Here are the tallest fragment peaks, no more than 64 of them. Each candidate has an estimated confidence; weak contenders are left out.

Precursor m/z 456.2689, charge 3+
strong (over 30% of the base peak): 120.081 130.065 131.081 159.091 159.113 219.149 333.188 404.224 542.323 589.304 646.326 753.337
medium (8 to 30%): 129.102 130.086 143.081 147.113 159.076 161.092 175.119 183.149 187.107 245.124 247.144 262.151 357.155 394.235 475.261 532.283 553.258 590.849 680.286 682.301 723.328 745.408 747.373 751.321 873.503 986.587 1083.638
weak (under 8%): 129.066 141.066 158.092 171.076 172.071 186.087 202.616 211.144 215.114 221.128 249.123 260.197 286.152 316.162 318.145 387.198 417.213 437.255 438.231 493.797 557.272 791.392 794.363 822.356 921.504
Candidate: SVPPLKDELQLK
Conf.: confident, 99%
Monoisotopic mass: 1365.7868 Da | Error: -1.4 ppm | Matched intensity: 24% | Backbone bonds with an ion: 7 of 11 | From protein: non-specific serine/threonine protein kinase (AXG93_2587s1380, A0A176WSA1) | Residues: 458-469 | Stretches of unproven order: S1-V2, D7-Q10
Peak identities: a2 = 159.113, y9²⁺ = 542.323, y10²⁺ = 590.849, y1-H2O = 129.102, y7 = 873.503, b2 = 187.107, y1 = 147.113, y10³⁺ = 394.235, y6 = 745.408, y8 = 986.587, y1-NH3 = 130.086, y9 = 1083.638, y2 = 260.197, y7²⁺ = 437.255, y8²⁺ = 493.797

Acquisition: Sample: Marchantia polymorpha. Digestion: trypsin. Peptides were fragmented with HCD and the spectra were recorded on Orbitrap Exploris 480.